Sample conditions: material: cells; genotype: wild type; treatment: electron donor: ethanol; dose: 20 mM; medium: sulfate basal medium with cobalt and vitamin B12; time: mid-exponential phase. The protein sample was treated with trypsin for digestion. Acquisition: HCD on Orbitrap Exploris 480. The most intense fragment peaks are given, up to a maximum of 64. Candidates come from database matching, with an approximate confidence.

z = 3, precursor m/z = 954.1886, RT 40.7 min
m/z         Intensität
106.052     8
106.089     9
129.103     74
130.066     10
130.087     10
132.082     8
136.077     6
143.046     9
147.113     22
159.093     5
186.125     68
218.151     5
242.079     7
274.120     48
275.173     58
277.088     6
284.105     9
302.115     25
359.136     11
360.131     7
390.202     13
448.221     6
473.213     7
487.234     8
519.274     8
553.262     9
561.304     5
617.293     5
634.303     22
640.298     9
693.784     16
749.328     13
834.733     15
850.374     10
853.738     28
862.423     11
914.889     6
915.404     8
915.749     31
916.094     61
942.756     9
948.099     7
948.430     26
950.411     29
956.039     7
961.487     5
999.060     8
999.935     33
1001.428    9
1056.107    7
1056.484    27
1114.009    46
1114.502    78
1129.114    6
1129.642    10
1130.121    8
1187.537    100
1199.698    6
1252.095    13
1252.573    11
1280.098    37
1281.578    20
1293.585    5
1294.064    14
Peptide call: M(+15.99)ETILFISPVAADGSLPKASLEALTAAK
Match confidence: 60%
Other candidates: n/a
Labelled peaks:
147.113 → y1
218.151 → y2
1199.698 → y12
999.060 → y21(2+)
1129.114 → y23(2+)
277.088 → b2
129.103 → y1-H2O
130.087 → y1-NH3
360.131 → b3-H2O
473.213 → b4-H2O